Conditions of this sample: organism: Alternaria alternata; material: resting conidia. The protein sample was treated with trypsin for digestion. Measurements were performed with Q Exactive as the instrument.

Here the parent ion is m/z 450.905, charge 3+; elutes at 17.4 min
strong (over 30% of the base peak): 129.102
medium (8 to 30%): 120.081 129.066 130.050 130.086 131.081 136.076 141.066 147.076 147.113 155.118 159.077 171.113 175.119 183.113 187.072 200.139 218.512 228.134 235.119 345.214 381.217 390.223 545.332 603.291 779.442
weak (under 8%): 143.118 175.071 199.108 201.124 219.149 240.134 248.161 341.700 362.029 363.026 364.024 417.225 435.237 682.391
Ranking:
#1 GTNLGEPHSLPTK - very high, 99%
Monoisotopic mass: 1349.6939 Da
Explained intensity: 53%
Bond coverage: 7 of 12
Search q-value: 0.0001
From protein: Small ribosomal subunit protein uS5 (AA0117_g2413, A0A177E3F8)
Measured neutral mass: 1349.693 Da
Residues whose order the peaks leave open: G1-T2, N3-E6, S9-L10
Labelled peaks: 147.113 [y1], 248.161 [y2], 345.214 [y3], 545.332 [y5], 682.391 [y6], 341.700 [y6^2], 779.442 [y7], 390.223 [y7^2], 159.077 [b2], 129.102 [y1-H2O], 130.086 [y1-NH3], 381.217 [y7-H2O^2], 141.066 [b2-H2O], 131.081 [a2], 435.237 [internal PHSL]